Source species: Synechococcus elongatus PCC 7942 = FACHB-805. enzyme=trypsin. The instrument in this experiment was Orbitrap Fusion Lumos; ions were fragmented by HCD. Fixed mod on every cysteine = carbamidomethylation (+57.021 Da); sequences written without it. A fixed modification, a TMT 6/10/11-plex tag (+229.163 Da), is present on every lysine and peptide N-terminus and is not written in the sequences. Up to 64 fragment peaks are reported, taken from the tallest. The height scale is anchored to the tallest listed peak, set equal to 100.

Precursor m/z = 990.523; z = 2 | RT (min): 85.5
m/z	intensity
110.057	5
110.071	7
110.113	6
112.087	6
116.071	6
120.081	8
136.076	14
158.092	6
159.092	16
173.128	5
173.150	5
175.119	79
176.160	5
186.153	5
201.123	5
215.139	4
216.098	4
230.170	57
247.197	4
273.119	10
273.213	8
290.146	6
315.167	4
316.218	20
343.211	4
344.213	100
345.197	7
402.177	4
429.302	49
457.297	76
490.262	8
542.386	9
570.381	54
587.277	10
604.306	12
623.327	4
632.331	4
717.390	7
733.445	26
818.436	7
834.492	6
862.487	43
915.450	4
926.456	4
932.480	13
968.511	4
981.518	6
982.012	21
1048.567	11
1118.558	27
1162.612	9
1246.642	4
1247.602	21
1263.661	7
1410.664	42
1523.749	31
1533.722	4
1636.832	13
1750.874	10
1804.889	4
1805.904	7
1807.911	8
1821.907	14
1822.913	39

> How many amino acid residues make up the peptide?
It contains 14 residues.

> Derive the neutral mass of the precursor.
First m/z − 1.00728, then × 2: 1979.031 Da.

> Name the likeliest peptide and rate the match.
  NIIYEWNTINSIDR 0.99

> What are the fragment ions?
344.213 [b1], 175.119 [y1], 457.297 [b2], 230.170 [intact tag], 570.381 [b3], 429.302 [a2], 862.487 [b5], 1410.664 [y11], 1523.749 [y12], 1118.558 [y9], 733.445 [b4], 982.012 [prec-NH3++], 1247.602 [y10], 316.218 [a1], 159.092 [imm W], 136.076 [imm Y], 932.480 [y8], 1636.832 [y13], 604.306 [y5], 1048.567 [b6], 273.119 [y2-NH3], 587.277 [y5-NH3], 542.386 [a3], 1162.612 [b7], 490.262 [y4], 1263.661 [b8], 818.436 [y7], 717.390 [y6], 290.146 [y2], 981.518 [prec-H2O++], 158.092 [y1-NH3], 834.492 [a5], 112.087 [imm R-NH3], 201.123 [int(SI)], 173.128 [int(SI-CO)], 216.098 [int(NT)], 915.450 [y8-NH3], 215.139 [int(TI)], 402.177 [int(WNT)], 315.167 [int(INS)], 1246.642 [b8-NH3]

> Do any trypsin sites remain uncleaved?
Missed cleavages: none.

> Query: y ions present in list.
y1, y2, y4, y5, y6, y7, y8, y9, y10, y11, y12 and y13.

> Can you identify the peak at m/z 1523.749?
m/z 1523.749 is labelled y12, which refers to the last 12 residues (IYEWNTINSIDR), charge 1+.